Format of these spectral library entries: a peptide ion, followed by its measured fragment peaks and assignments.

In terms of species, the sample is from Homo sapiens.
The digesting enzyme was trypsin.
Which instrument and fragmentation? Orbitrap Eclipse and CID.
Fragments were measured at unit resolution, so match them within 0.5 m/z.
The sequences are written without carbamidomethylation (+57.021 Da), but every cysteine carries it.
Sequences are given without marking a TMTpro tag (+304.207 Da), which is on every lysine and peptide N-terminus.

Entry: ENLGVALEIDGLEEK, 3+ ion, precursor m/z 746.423
- 420.25, int 8
- 444.81, int 16
- 451.37, int 79 <y1>
- 452.31, int 10 <y1 isotope>
- 501.42, int 26 <b7++>
- 519.95, int 8
- 528.23, int 10
- 534.29, int 9
- 562.35, int 12 <y2-H2O>
- 565.99, int 78 <b8++>
- 580.37, int 74 <y2>
- 581.39, int 23 <y2 isotope>
- 584.49, int 17
- 599.37, int 7
- 622.50, int 67 <b9++>
- 623.57, int 14
- 632.42, int 27
- 633.40, int 100 <a3>
- 640.71, int 14
- 641.44, int 12
- 647.60, int 7
- 657.33, int 9
- 659.46, int 13
- 661.50, int 8 <b3>
- 679.71, int 10
- 687.99, int 14
- 691.50, int 52
- 692.43, int 13
- 696.41, int 9
- 702.23, int 8
- 705.97, int 12
- 708.53, int 79 <b11++>
- 709.42, int 80 <y3>
- 710.38, int 28 <y3 isotope>
- 711.42, int 9
- 718.46, int 35 <b4>
- 719.52, int 8 <b4 isotope>
- 726.15, int 11
- 728.50, int 23
- 729.37, int 9
- 732.06, int 8
- 764.83, int 58 <b12++>
- 765.52, int 54
- 817.43, int 35 <b5>
- 818.47, int 15 <b5 isotope>
- 820.59, int 8 <b13-H2O++>
- 829.67, int 65 <b13++>
- 830.77, int 9
- 856.48, int 31
- 857.48, int 13
- 879.54, int 25 <y5>
- 880.54, int 9 <y5 isotope>
- 888.50, int 16 <b6>
- 889.49, int 9 <b6 isotope>
- 894.13, int 33 <b14++>
- 957.49, int 11
- 965.04, int 16
- 994.54, int 15 <y6>
- 1001.59, int 26 <b7>
- 1002.55, int 11 <b7 isotope>
- 1130.64, int 19 <b8>
- 1131.61, int 10 <b8 isotope>
- 1243.65, int 12 <b9>
- 1358.70, int 7 <b10>
Posterior probability: 99%

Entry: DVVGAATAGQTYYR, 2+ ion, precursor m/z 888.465
- 420.25, int 70 <b1>
- 421.26, int 7 <b1 isotope>
- 451.29, int 9
- 519.32, int 47 <b2>
- 590.31, int 7 <a3>
- 602.25, int 7 <y4>
- 618.37, int 56 <b3>
- 619.39, int 7 <b3 isotope>
- 629.53, int 10 <y12++>
- 675.38, int 26 <b4>
- 676.36, int 7 <b4 isotope>
- 688.90, int 7
- 743.37, int 11
- 746.45, int 36 <b5>
- 774.41, int 19
- 775.43, int 30
- 787.33, int 24 <y6>
- 817.44, int 26 <b6>
- 844.48, int 7
- 855.99, int 14
- 858.34, int 16 <y7>
- 859.33, int 9 <y7 isotope>
- 860.42, int 26
- 866.24, int 23
- 867.10, int 16
- 870.42, int 34
- 871.43, int 12
- 879.30, int 12 <precursor-H2O++>
- 880.00, int 9
- 918.47, int 16 <b7>
- 959.42, int 21 <y8>
- 960.42, int 7 <y8 isotope>
- 971.49, int 13 <b8-H2O>
- 989.50, int 12 <b8>
- 1003.47, int 11
- 1030.43, int 31 <y9>
- 1031.40, int 10 <y9 isotope>
- 1034.48, int 9
- 1046.55, int 7 <b9>
- 1101.49, int 20 <y10>
- 1102.53, int 9 <y10 isotope>
- 1158.50, int 100 <y11>
- 1159.50, int 42 <y11 isotope>
- 1174.59, int 10 <b10>
- 1257.58, int 70 <y12>
- 1258.55, int 26 <y12 isotope>
- 1326.55, int 12
- 1356.59, int 88 <y13>
- 1357.59, int 40 <y13 isotope>
- 1358.63, int 8
- 1471.65, int 9
- 1546.67, int 14
- 1547.71, int 8
- 1601.71, int 15 <b13>
- 1602.71, int 9 <b13 isotope>
- 1614.71, int 25
- 1615.71, int 38
- 1616.69, int 35
- 1617.71, int 38
- 1618.71, int 55
- 1619.72, int 61
- 1620.72, int 70
- 1621.74, int 78
- 1622.71, int 28
Posterior probability: 99%